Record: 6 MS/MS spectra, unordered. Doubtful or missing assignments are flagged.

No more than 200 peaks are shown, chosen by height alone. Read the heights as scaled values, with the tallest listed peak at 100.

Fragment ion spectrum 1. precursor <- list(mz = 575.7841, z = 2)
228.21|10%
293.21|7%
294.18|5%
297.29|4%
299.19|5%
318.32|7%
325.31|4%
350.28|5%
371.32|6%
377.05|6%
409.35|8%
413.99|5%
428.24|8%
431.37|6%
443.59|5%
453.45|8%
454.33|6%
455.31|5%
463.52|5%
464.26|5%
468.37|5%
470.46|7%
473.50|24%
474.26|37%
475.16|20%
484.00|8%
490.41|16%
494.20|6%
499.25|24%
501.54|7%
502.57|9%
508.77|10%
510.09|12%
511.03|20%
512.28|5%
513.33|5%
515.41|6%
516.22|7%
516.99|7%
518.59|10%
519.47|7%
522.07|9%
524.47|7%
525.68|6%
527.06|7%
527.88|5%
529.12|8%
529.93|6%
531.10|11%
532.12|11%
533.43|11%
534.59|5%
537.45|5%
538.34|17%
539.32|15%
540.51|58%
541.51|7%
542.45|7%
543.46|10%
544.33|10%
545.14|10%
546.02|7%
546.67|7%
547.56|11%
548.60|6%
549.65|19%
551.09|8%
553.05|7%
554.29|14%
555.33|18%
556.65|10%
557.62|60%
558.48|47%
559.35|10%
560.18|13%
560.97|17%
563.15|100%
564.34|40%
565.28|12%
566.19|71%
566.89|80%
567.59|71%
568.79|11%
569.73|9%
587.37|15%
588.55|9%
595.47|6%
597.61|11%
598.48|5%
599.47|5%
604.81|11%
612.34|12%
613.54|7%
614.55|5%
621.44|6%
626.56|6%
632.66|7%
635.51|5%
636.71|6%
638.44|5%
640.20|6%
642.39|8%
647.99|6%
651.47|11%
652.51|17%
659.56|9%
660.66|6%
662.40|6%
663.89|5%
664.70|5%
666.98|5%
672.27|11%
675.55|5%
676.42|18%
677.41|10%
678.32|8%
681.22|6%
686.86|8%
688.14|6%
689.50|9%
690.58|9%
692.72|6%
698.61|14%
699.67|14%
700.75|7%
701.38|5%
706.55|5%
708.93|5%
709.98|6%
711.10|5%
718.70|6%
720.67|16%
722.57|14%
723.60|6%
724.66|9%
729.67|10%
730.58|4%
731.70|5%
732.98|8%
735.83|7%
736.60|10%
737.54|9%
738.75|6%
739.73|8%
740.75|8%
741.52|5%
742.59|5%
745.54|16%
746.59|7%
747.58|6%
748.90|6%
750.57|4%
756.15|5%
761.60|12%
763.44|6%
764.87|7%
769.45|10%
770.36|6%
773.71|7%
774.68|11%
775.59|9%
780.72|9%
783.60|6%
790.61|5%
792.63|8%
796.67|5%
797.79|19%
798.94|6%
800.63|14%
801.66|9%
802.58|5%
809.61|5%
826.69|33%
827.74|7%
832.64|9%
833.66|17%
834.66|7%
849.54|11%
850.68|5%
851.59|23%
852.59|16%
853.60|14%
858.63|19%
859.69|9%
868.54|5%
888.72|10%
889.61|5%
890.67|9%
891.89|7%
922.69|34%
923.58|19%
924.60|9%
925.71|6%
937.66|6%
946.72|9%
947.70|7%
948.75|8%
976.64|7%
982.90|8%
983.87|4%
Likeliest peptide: NLAEAIEM(ox)SR via the M+1 peak
Confidence: confident, 99%
Next best: none close
Monoisotopic mass: 1148.5496 Da | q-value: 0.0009
Fragment ions:
- parent-H2O 2+, 566.19
- y8, 922.69
- b5, 499.25
- y7, 851.59
- y8 iso1, 923.58
- y4, 538.34
- y6, 722.57
- b6, 612.34
- y5, 651.47
- b2, 228.21
- b4, 428.24
- y3, 409.35

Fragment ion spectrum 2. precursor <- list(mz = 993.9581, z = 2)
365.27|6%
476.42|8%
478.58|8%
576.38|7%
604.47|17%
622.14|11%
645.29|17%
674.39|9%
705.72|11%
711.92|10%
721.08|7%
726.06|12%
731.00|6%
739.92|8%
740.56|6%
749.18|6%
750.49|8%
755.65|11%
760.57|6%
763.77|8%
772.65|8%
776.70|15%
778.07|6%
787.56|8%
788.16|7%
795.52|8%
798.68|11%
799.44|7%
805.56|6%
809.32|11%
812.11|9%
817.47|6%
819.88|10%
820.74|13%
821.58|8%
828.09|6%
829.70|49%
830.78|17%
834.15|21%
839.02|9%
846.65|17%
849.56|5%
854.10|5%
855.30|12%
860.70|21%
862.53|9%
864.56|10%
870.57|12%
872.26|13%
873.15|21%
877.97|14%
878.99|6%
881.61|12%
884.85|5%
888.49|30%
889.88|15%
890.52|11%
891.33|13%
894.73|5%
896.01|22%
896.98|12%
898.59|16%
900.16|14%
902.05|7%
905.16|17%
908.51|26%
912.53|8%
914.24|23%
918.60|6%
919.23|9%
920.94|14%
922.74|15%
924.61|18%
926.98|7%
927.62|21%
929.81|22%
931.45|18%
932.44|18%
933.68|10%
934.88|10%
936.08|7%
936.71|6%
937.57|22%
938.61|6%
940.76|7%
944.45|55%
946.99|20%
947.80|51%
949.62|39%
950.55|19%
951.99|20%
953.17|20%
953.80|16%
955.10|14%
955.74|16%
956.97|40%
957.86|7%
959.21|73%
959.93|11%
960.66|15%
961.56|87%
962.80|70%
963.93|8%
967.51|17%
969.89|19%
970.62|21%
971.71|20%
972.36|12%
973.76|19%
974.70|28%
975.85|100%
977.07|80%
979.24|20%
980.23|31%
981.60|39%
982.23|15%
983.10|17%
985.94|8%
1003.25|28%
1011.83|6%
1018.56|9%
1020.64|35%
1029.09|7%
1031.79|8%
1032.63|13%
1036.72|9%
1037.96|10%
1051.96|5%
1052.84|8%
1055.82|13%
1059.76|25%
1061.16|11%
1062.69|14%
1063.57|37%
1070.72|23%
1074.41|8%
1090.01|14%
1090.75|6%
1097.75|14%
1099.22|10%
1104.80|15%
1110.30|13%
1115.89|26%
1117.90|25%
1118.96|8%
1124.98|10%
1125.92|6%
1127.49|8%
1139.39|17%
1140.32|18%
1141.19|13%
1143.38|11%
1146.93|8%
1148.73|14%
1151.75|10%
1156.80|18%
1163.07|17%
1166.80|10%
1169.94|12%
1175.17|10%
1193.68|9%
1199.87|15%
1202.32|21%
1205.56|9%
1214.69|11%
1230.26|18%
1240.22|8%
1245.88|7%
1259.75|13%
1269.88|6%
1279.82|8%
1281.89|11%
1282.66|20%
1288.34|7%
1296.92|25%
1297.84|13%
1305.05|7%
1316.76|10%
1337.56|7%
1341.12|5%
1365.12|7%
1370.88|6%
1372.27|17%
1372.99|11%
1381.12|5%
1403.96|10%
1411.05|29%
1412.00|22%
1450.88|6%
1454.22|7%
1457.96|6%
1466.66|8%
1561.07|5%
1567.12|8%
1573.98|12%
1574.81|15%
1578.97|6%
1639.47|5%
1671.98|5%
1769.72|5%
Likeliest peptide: EIGIYNSM(ox)LEDTGAEEAK via the M+1 peak
Confidence: tentative, 40%
Next best: none close
Fragment ions:
- y9, 949.62
- b9-NH3, 1020.64
- y13, 1411.05
- y12, 1296.92
- y13 iso1, 1412.00
- y9 iso1, 950.55
- b8, 924.61
- y6, 604.47
- b10-H2O, 1148.73
- y10, 1062.69
- y12 iso1, 1297.84
- y8, 820.74
- y14, 1573.98
- b11, 1281.89
- y7, 705.72
- b10, 1166.80
- y4, 476.42
- y8 iso1, 821.58
- b5, 576.38
- b7-NH3, 760.57

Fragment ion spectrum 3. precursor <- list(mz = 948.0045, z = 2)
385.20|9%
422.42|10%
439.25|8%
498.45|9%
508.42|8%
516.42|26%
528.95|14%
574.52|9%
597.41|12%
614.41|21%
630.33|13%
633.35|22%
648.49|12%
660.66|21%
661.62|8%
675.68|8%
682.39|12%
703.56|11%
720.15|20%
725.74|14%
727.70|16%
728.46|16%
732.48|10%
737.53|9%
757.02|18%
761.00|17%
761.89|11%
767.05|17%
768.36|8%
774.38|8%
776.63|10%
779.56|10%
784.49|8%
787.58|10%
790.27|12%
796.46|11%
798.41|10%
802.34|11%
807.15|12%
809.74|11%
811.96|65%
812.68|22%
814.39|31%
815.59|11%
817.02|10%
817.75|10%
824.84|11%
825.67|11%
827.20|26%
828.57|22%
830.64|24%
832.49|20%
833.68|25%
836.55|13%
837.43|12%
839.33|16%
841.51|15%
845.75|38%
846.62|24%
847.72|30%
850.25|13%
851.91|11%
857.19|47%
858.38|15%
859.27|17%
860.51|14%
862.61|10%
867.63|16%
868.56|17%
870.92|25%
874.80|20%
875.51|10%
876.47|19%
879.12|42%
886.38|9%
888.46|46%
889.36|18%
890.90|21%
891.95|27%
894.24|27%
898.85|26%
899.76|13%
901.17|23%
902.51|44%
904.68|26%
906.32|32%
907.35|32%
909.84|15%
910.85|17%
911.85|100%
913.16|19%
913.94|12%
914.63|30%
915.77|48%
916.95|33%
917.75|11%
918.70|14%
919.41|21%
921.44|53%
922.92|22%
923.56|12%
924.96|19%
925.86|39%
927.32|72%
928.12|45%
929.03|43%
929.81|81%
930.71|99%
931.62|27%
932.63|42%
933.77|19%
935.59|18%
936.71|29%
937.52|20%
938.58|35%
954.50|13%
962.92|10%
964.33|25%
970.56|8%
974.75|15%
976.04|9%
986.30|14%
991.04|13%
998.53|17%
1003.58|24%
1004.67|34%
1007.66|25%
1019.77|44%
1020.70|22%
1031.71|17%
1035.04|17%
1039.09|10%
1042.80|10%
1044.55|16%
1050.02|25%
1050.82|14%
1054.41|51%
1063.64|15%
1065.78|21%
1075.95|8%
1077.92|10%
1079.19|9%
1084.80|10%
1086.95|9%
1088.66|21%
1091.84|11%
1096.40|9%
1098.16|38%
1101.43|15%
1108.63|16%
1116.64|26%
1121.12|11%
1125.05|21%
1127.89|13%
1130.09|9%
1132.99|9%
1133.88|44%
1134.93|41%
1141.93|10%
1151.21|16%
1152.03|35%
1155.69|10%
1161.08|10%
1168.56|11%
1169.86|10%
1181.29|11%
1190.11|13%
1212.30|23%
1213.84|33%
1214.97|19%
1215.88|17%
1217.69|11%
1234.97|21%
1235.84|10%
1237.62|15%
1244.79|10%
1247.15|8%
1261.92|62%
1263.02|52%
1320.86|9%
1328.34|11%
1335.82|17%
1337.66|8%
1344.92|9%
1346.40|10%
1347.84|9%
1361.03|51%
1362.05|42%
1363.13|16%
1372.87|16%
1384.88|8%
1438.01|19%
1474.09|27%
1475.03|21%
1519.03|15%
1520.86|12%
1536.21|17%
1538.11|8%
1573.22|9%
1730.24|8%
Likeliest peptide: SM(ox)SVIVQNSSGQSTLLVK via the M+1 peak
Confidence: confident, 99%
Next best: none close
Monoisotopic mass: 1892.9877 Da | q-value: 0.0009
Fragment ions:
- y12, 1261.92
- y12 iso1, 1263.02
- y13, 1361.03
- y11, 1133.88
- y10, 1019.77
- y9, 932.63
- y13 iso1, 1362.05
- y8, 845.75
- parent-H2O 2+, 938.58
- y14, 1474.09
- b5-H2O, 516.42
- y8 iso1, 846.62
- y10 iso1, 1020.70
- y6, 660.66
- y14 iso1, 1475.03
- y9 iso1, 933.77
- b10-H2O, 1031.71
- y6 iso1, 661.62

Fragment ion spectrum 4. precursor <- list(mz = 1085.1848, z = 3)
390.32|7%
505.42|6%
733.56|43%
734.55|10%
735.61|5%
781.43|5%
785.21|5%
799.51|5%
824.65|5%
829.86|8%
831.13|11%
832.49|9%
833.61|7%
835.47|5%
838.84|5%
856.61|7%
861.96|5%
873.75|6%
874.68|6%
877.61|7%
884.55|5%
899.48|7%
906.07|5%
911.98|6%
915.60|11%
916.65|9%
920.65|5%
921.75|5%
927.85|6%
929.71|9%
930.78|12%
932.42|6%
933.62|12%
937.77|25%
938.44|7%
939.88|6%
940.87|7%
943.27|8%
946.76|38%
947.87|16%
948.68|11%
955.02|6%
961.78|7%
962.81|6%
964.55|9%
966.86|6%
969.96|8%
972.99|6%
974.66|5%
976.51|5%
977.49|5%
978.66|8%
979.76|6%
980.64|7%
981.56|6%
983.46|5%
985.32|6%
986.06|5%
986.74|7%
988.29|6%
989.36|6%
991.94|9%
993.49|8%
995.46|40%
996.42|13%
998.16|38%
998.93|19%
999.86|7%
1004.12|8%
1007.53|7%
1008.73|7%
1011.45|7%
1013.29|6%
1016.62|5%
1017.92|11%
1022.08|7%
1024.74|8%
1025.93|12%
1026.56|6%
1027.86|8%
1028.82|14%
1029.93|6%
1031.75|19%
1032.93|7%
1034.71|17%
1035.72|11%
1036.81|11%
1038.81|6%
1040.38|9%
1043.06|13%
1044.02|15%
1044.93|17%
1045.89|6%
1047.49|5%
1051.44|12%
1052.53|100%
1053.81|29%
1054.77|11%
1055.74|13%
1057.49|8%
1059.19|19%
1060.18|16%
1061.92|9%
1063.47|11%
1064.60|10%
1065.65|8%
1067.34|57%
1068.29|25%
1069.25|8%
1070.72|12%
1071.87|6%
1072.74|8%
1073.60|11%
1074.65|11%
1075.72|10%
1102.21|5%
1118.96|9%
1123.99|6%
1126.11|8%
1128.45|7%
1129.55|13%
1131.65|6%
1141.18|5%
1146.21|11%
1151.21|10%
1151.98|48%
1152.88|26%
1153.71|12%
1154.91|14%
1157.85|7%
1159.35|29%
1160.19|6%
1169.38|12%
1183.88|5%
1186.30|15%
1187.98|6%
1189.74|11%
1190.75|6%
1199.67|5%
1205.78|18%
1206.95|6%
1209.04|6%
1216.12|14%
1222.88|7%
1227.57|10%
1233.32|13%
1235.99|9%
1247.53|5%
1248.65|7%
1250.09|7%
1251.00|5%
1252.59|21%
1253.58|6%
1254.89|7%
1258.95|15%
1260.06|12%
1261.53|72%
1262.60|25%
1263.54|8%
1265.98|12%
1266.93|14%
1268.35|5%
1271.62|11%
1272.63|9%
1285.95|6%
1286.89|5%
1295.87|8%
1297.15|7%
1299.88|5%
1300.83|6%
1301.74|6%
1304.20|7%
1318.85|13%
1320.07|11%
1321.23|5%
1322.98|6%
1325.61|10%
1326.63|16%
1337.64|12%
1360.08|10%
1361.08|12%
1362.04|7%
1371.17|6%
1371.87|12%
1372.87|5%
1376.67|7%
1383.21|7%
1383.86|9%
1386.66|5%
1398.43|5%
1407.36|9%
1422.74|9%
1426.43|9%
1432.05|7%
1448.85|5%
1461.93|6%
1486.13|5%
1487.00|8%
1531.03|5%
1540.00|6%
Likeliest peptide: LVGNVVEILDVNPEDEAEEDGANVDLDSQR
Confidence: fairly confident, 90%
Next best: none close
Monoisotopic mass: 3252.5270 Da | Error: +1.7 ppm | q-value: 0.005 | Source protein: AAA+ ATPase domain-containing protein (SELMODRAFT_180681, D8QPI5) | Taxon: Selaginella moellendorffii
Fragment ions:
- b24 2+, 1261.53
- b11, 1151.98
- y6, 733.56
- y8 or y17 2+, 946.76
- y21 2+, 1159.35
- b11 iso1, 1152.88
- b9, 937.77
- b10-H2O, 1034.71
- b22 2+, 1154.91
- y12 or b25 2+, 1318.85
- b12, 1265.98
- b10-H2O iso1, 1035.72
- y11, 1189.74
- y6 iso1, 734.55
- y7, 832.49
- y3, 390.32
- y11 iso1, 1190.75
- y4, 505.42

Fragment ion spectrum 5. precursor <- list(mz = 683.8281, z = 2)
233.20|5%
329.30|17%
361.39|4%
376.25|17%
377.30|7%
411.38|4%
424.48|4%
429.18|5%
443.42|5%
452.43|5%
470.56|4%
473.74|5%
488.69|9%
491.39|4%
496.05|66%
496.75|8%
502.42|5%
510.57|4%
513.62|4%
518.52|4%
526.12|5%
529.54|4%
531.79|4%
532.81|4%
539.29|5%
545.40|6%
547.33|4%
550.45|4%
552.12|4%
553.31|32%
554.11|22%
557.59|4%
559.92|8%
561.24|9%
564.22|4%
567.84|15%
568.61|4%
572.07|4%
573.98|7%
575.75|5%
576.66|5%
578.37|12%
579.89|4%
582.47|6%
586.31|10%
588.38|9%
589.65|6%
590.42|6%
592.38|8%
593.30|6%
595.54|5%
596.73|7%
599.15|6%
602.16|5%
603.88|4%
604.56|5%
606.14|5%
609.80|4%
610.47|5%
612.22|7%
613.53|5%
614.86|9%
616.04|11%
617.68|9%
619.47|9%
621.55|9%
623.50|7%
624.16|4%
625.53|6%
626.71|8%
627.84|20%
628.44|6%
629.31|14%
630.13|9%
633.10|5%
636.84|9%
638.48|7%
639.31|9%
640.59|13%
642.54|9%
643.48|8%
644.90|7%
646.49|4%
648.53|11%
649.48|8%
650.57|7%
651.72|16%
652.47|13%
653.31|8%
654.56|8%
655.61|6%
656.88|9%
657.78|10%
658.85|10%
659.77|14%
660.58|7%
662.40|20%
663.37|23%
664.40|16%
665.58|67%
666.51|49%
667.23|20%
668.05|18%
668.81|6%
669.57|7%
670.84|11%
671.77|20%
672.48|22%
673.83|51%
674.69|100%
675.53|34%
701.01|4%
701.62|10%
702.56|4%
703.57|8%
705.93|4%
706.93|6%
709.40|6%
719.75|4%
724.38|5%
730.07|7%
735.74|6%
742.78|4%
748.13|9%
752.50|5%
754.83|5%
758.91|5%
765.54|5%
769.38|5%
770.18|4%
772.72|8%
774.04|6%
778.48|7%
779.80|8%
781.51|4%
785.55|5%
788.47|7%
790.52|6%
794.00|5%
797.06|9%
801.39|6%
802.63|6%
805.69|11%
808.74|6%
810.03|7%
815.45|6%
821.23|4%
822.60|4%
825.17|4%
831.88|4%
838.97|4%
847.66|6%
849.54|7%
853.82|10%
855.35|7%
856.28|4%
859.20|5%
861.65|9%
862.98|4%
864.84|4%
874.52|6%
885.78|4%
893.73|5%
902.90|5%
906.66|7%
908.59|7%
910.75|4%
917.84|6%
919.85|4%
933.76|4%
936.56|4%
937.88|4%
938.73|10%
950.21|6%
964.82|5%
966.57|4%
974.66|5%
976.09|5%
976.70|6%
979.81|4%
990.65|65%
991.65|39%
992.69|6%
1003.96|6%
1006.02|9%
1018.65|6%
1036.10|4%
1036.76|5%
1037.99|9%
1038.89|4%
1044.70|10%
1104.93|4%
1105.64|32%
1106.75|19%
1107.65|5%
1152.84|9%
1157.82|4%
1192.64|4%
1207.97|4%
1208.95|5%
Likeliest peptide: FLDPDLSM(ox)QQR via the M+1 peak
Confidence: fairly confident, 95%
Next best: none close
Monoisotopic mass: 1364.6395 Da | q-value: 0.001
Fragment ions:
- parent-H2O 2+, 674.69
- y5, 665.58
- y8 2+, 496.05
- y8, 990.65
- y8 iso1, 991.65
- y9 2+, 553.31
- y9, 1105.64
- y9 iso1, 1106.75
- b3, 376.25
- y4, 578.37
- b6, 701.62
- b5, 588.38
- y6, 778.48
- b7, 788.47
- b6 iso1, 702.56

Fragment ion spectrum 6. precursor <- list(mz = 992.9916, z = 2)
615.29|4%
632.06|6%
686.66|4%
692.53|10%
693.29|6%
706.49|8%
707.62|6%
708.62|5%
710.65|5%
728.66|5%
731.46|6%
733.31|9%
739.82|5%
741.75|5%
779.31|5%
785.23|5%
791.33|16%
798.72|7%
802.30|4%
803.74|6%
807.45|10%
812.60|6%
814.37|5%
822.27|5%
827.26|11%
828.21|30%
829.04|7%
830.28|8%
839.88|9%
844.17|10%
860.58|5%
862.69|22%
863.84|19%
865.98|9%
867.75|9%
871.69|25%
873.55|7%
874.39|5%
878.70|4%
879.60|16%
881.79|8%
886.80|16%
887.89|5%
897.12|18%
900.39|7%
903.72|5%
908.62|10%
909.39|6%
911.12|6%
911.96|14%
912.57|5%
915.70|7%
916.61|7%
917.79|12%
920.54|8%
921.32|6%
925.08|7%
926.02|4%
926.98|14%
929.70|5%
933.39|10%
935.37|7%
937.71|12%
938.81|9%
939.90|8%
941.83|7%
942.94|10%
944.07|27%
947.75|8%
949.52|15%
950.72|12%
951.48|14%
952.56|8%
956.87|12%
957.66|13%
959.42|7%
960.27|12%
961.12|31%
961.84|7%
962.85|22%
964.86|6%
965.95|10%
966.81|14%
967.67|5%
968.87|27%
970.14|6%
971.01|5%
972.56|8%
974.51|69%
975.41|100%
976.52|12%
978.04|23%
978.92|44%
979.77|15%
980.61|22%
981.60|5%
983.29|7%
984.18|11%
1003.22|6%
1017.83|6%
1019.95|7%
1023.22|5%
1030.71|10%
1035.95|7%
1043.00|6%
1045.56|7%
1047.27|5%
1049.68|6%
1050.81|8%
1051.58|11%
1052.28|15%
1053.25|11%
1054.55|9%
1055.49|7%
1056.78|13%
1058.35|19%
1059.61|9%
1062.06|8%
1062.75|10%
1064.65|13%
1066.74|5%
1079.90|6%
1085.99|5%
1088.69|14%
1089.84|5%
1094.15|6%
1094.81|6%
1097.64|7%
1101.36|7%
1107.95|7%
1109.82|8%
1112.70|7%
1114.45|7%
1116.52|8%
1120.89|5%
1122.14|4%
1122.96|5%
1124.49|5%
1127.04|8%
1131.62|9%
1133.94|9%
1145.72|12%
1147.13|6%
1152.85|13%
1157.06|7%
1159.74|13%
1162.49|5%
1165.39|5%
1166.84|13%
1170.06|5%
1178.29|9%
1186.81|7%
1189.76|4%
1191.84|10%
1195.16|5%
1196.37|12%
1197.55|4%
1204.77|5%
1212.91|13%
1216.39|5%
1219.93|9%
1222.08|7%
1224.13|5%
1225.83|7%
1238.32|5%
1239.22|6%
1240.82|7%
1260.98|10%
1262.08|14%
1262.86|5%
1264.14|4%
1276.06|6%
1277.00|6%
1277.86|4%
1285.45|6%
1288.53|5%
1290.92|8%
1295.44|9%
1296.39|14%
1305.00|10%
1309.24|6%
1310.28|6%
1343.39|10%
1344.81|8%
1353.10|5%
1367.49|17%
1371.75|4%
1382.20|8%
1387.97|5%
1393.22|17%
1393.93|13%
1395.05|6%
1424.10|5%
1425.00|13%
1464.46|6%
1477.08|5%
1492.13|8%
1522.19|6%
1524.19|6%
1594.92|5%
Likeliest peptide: EIFGNYGDIIAVDLAMDK via the M+1 peak
Confidence: tentative, 60%
Next best: none close
Fragment ions:
- y9, 975.41
- y7, 791.33
- y10, 1088.69
- y9 iso1, 976.52
- y10 iso1, 1089.84

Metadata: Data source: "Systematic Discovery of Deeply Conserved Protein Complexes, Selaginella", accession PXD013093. Sample from Selaginella moellendorffii. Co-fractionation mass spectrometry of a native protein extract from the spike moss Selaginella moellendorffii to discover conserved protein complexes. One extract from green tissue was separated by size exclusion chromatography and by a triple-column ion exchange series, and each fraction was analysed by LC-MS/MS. The protease used was trypsin. Acquisition was done on Orbitrap Fusion Lumos. Expect fragment mass errors of up to 0.5 m/z.